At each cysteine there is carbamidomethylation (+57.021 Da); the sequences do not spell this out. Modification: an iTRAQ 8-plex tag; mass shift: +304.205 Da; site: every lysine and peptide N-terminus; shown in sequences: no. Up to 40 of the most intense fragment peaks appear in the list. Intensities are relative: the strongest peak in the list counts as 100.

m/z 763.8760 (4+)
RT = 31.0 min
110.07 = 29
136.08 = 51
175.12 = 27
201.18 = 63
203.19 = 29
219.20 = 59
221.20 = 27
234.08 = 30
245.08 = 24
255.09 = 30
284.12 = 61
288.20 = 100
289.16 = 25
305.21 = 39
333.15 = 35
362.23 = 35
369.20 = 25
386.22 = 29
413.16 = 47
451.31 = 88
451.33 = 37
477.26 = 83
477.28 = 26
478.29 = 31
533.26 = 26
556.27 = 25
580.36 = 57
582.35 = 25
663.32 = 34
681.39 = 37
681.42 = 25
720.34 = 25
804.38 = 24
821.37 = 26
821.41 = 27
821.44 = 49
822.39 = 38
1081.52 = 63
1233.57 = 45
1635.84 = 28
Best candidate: GN(deam)WGTPADEIAPVTEEGVNETEK (prob. 0.90)
Modified residues: deamidation on N2
Mass error: -12.6 ppm
Matched intensity: 31%
Cleavages seen: 7 of 22
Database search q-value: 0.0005
Observed mass: 3051.475 Da
Assigned peaks:
110.07 = 29 unassigned
136.08 = 51 unassigned
175.12 = 27 unassigned
201.18 = 63 unassigned
203.19 = 29 unassigned
219.20 = 59 unassigned
221.20 = 27 unassigned
234.08 = 30 unassigned
245.08 = 24 unassigned
255.09 = 30 unassigned
284.12 = 61 PAD internal
288.20 = 100 unassigned
289.16 = 25 unassigned
305.21 = 39 cleaved tag
333.15 = 35 unassigned
362.23 = 35 b1
369.20 = 25 unassigned
386.22 = 29 unassigned
413.16 = 47 unassigned
451.31 = 88 y1
451.33 = 37 unassigned
477.26 = 83 b2
477.28 = 26 unassigned
478.29 = 31 unassigned
533.26 = 26 unassigned
556.27 = 25 unassigned
580.36 = 57 y2
582.35 = 25 unassigned
663.32 = 34 unassigned
681.39 = 37 unassigned
681.42 = 25 unassigned
720.34 = 25 unassigned
804.38 = 24 b5-NH3
821.37 = 26 unassigned
821.41 = 27 b5
821.44 = 49 unassigned
822.39 = 38 unassigned
1081.52 = 63 unassigned
1233.57 = 45 b9
1635.84 = 28 y12

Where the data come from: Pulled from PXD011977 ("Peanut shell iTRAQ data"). The biological source of the sample is Arachis hypogaea. Sample details: run type: fraction series; material: shell; extract: high-pH reversed-phase peptide fraction; itraq channels: mixed treatment conditions. Cleaved with trypsin. Data were collected on TripleTOF 5600.